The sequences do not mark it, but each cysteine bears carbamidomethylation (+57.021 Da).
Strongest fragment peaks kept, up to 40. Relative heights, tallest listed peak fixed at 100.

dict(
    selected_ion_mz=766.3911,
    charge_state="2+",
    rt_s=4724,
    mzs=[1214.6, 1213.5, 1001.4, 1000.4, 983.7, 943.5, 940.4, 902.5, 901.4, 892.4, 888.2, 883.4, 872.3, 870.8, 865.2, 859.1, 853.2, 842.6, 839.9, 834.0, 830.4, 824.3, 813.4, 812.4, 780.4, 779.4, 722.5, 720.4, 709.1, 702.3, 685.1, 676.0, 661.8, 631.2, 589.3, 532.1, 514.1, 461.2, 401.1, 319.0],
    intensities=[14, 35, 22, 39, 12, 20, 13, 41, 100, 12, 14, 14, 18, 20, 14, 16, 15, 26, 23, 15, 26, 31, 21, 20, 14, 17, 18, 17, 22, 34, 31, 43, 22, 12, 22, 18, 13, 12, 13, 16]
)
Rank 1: DSSELVAQLKAAHY, 99%
PTMs: none
Elemental formula: C67H106N18O23
Precursor error: -0.1 ppm
Matched intensity: 60%
Organism: Schizosaccharomyces pombe
Measured neutral mass: 1530.768 Da
Annotation: y2 319.0, b4-H2O 401.1, y4 461.2, b5-H2O 514.1, b5 532.1, y5 589.3, b6 631.2, b13 2+ 676.0, y6 or b7 702.3, y13 2+ 709.1, b8-H2O or y7-H2O 812.4, y7-NH3 or b8-NH3 813.4, y7 830.4, y8 901.4, y8 isotope 902.5, b9 943.5, y9 1000.4, y9 isotope 1001.4, b12 1213.5, b12 isotope 1214.6

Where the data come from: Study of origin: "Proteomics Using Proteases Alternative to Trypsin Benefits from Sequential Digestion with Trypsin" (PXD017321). Derived from Schizosaccharomyces pombe OY26. Experimental condition: strain: oy26; material: whole cell lysate; extract: in-gel digest with AspN. The peptides result from digestion with Asp-N. Acquired on LTQ Orbitrap Elite with CID. The fragment scans are low resolution (about ±0.5 m/z).